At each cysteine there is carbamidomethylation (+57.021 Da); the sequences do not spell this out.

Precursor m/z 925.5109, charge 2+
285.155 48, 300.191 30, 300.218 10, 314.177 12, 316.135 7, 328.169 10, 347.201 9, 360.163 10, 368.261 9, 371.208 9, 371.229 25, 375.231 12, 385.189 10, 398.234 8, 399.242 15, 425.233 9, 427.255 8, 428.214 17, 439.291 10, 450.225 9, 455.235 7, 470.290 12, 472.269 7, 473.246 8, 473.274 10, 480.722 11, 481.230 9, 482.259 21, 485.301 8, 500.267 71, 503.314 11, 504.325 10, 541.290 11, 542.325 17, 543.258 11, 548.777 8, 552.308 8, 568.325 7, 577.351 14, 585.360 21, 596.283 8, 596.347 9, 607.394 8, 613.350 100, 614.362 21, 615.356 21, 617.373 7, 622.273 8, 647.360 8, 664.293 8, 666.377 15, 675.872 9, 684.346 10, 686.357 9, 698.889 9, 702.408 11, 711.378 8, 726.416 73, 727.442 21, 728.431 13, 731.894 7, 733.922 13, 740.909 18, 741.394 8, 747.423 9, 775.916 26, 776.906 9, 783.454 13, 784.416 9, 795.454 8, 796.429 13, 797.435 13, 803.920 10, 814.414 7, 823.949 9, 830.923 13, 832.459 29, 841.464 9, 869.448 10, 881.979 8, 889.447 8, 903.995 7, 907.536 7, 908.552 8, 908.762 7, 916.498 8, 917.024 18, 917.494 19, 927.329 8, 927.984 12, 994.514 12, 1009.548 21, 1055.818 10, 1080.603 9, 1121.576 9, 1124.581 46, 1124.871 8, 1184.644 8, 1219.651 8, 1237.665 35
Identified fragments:
300.191 b3
371.229 b4
375.231 y3
427.255 int IAEI
482.259 b5-18
485.301 y4-18
500.267 b5
503.314 y4
585.360 a6
613.350 b6
666.377 y5
675.872 y11(2+)
731.894 y12-17(2+)
775.916 y13(2+)
823.949 y14-17(2+)
832.459 y14(2+)
841.464 b8
881.979 y15(2+)
916.498 p-18(2+)
1009.548 y8
1124.581 y9
1184.644 b11
1219.651 y10-18
1237.665 y10
Proposed sequence: SVIAEIIDTLEYKVEK (confidence 0.50); SVLAEIIDTLEYKVEK (confidence 0.50)
Neutral mass: 1849.007 Da

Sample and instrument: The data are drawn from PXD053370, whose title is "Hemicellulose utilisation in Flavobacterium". Derived from Flavobacterium sp. F52. Sample details: strain: DSM2064 (UW101); material: whole cells; medium: minimal A medium with glucose. The protease here was trypsin. The instrument in this experiment was Orbitrap Fusion.